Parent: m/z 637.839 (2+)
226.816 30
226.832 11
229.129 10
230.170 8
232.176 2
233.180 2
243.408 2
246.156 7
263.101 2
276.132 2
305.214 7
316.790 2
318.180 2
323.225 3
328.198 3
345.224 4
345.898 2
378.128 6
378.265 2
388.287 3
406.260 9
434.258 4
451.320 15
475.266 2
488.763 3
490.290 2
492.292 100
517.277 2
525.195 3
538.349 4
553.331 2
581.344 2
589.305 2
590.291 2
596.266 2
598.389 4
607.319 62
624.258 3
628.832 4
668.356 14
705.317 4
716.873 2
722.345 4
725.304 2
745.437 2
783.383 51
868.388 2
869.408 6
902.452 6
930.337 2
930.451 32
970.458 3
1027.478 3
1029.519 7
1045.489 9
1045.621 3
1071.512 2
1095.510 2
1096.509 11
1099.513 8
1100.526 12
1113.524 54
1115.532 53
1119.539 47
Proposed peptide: [+304.2071]-TFDDFVAR (99%)
Elemental formula: C52[13C]7H88N12[15N]2O17 | Backbone bonds with an ion: 6 of 7 | Taxon: Bdellovibrio bacteriovorus | Measured neutral mass: 1273.663 Da | Order not fixed by the main ion series: A7-R8
Matched peaks: 229.129 -> y2-NH3; 246.156 -> y2; 263.101 -> int FD; 305.214 -> whole tag; 318.180 -> int FVA; 328.198 -> y3-NH3; 345.224 -> y3; 378.128 -> int FDD; 378.265 -> a1; 406.260 -> b1; 475.266 -> y4-NH3; 492.292 -> y4; 525.195 -> int FDDF; 553.331 -> b2; 589.305 -> y5-H2O; 590.291 -> y5-NH3; 607.319 -> y5; 628.832 -> precursor-H2O^2; 668.356 -> b3; 705.317 -> y6-NH3; 722.345 -> y6; 783.383 -> b4; 869.408 -> y7; 902.452 -> a5; 930.451 -> b5; 1029.519 -> b6

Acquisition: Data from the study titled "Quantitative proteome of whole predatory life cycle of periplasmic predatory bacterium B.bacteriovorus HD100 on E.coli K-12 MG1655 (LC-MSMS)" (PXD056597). Species of origin: Bdellovibrio bacteriovorus HD100. Recorded for this sample: strain: HD100 and K-12 MG1655; material: cell pellet; genotype: wild type; medium: Ca/HEPES buffer. Digestion enzyme: trypsin. Instrument for these spectra: Orbitrap Fusion Lumos.